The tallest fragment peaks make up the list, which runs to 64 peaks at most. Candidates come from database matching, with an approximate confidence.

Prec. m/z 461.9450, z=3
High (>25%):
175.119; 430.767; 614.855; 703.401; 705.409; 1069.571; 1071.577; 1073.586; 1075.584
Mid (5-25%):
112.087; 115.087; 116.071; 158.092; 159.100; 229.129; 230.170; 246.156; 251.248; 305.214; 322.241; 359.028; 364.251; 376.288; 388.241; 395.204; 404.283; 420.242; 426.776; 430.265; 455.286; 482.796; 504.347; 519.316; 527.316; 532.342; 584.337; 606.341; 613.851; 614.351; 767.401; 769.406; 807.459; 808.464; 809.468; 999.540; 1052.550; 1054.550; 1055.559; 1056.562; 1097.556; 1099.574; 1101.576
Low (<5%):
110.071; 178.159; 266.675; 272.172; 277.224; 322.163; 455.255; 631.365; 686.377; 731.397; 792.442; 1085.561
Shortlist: {"(+304.21)-DK(+304.21)GQTAR": 0.90}
Chemical formula: C46[13C]14H104N14[15N]4O18
Calculated monoisotopic mass: 1382.8127 Da
Precursor error: +0.3 ppm
Explained intensity: 16%
Bonds covered: 6 of 6
Measured neutral mass: 1382.813 Da
Peaks accounted for:
- y1 +R, 175.119
- y2 +A, 246.156
- y6++, 482.796
- b1 +(+304.21)-D, 420.242
- b2++ +K(+304.21), 426.776
- b3++ +G, 455.286
- b4++ +Q, 519.316
- y1-NH3, 158.092
- y2-NH3, 229.129
- R-NH3 immonium, 112.087
- cleaved tag, 305.214

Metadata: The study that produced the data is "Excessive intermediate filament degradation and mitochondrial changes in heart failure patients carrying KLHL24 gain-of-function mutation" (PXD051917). This one is from Homo sapiens. Proteolysis: trypsin. Instrument: Orbitrap Exploris 480; fragmentation: HCD.